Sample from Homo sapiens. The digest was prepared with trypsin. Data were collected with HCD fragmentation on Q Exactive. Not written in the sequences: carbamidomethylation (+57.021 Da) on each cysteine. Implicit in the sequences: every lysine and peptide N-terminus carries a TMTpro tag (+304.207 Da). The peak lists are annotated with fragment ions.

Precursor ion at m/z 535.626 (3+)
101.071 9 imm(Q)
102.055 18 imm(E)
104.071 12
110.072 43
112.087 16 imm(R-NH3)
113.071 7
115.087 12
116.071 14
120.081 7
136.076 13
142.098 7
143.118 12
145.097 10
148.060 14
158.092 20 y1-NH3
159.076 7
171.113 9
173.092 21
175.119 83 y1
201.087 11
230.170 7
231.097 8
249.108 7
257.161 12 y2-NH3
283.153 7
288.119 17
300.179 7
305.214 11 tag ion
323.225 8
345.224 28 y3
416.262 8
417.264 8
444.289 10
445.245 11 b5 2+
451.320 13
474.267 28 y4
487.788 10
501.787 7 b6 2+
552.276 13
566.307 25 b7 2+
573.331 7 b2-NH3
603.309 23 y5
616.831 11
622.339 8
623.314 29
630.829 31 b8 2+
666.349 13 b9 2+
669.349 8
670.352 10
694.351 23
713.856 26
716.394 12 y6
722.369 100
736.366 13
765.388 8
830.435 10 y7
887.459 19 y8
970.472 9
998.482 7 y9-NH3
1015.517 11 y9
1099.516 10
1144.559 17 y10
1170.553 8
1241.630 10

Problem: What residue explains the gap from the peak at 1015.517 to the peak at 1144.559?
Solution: Between the peaks lies a gap of 129.042, matching glutamate (E), for which the residue mass is 129.043.

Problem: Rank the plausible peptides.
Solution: REQGNIEEAVR
Confidence: 99%

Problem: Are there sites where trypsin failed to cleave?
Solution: 1, namely after R1.